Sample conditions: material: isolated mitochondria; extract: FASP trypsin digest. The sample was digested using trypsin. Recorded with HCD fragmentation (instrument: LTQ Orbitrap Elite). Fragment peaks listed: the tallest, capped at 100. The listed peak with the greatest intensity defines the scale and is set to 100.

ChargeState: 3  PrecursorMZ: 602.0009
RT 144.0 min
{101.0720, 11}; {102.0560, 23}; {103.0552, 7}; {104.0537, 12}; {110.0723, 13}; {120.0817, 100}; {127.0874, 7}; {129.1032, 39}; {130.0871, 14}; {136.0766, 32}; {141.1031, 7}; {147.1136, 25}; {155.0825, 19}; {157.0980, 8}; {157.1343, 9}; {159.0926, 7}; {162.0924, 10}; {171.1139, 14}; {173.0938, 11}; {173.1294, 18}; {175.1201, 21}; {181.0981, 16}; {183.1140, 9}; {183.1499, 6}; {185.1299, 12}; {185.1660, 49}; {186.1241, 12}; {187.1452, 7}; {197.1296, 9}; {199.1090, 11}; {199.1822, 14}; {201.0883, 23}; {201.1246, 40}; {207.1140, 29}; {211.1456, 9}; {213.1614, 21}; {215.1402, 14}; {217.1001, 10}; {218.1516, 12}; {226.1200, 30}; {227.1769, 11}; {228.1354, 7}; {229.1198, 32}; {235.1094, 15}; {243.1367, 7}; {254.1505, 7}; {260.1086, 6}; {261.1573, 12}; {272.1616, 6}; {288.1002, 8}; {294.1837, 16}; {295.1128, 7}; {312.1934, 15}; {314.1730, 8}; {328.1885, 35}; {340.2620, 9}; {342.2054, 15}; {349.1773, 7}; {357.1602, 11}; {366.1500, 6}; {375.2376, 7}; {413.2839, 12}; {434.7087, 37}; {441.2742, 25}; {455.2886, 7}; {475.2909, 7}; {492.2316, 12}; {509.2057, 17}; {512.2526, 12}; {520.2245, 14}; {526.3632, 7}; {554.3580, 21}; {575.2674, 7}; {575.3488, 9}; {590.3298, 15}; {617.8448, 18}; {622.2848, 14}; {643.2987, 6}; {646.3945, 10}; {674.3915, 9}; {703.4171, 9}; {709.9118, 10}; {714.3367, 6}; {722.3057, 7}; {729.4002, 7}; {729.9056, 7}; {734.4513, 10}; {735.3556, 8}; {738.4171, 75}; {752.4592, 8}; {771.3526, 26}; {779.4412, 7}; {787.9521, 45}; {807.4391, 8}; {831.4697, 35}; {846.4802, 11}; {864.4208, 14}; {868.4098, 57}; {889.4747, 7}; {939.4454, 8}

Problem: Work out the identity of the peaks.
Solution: y1 (147.1136), y2 (218.1516), y4 (512.2526), y5 (643.2987), y6 (714.3367), y7 (771.3526), y8 (868.4098), y8(2+) (434.7087), y9 (939.4454), b2 (213.1614), b3 (328.1885), b4 (441.2742), b5 (554.3580), b7 (752.4592), y1-H2O (129.1032), y1-NH3 (130.0871), y2-NH3 (201.1246), y14-H2O(2+) (729.9056), b7-H2O (734.4513), a2 (185.1660), a5 (526.3632), int(APG) (226.1200), int(GAM) (260.1086), int(LPT-H2O) (294.1837), int(LPT) (312.1934), int(DIL) (342.2054), int(PGAM) (357.1602), int(AMY) (366.1500), int(PGAMY) (520.2245), immonium M (104.0537), immonium Y (136.0766)

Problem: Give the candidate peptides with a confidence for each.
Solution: LVDILPTLAPGAMYMAK
Certainty: confident